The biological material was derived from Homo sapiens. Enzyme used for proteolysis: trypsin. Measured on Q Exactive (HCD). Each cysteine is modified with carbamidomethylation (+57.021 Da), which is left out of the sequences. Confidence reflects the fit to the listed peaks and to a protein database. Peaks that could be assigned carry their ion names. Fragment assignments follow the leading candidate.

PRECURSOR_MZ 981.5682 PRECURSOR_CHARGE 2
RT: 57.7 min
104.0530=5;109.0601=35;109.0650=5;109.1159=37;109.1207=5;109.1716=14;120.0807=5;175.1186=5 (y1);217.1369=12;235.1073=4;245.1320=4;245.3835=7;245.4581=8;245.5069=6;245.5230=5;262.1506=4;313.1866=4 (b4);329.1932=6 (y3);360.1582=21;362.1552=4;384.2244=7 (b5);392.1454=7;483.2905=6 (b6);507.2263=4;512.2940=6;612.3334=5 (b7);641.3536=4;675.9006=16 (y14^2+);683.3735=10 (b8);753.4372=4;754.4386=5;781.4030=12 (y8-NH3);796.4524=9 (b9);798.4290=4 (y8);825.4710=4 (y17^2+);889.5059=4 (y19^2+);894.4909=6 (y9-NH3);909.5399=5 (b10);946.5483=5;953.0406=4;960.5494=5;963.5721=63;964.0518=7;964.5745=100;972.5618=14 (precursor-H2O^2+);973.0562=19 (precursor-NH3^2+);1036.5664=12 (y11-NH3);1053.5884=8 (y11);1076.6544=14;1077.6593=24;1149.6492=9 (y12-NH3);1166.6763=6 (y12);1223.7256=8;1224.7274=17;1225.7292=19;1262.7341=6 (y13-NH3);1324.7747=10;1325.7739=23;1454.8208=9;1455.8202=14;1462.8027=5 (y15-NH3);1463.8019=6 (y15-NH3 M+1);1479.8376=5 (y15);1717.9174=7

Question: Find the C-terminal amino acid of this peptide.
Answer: Arginine (R).

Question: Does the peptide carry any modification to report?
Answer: Negative.

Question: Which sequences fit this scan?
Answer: ALGAAVEALLAALGAANRGPR - almost certain
Probable co-eluting peptide: MLDFETFLPILQHISR, charge 2, m/z 980.53; its peaks: 245.1320 (b2); 262.1506 (y2); 360.1582 (b3); 507.2263 (b4); 512.2940 (y4); 753.4372 (y6); 963.5721 (y8); 1076.6544 (y9); 1223.7256 (y10); 1324.7747 (y11)